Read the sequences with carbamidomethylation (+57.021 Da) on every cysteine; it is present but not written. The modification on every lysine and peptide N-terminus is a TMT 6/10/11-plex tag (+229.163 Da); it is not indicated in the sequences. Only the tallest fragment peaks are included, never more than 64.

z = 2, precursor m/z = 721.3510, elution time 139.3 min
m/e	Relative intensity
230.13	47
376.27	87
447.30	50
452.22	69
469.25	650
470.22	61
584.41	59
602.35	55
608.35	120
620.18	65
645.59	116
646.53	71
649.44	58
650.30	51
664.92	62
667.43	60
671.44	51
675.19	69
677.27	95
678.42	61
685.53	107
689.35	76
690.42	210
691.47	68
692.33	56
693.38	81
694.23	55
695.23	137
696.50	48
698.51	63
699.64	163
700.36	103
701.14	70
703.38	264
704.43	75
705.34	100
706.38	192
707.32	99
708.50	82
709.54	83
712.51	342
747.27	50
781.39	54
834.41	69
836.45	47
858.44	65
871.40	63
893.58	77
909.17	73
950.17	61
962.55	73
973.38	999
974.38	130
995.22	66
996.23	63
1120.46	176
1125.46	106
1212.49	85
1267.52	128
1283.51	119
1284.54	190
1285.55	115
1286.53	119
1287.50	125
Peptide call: SYQSYDFFR - 0.99
Share of listed intensity explained: 42%
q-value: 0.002
Observed mass: 1440.687 Da
Fragment ions: 469.25 y3; 470.22 y3 isotope; 608.35 b3; 677.27 b4-H2O; 695.23 b4; 712.51 precursor-H2O²⁺; 747.27 y5; 834.41 y6; 858.44 b5; 973.38 b6; 974.38 b6 isotope; 1120.46 b7; 1125.46 y8; 1267.52 b8

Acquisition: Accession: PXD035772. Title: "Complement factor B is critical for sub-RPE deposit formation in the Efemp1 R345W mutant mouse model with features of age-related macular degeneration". This sample is of Mus musculus origin. Enzyme: trypsin. Mass spectrometer Orbitrap Fusion Lumos, fragmentation CID. Fragment masses are of low resolution, good to about 0.5 m/z.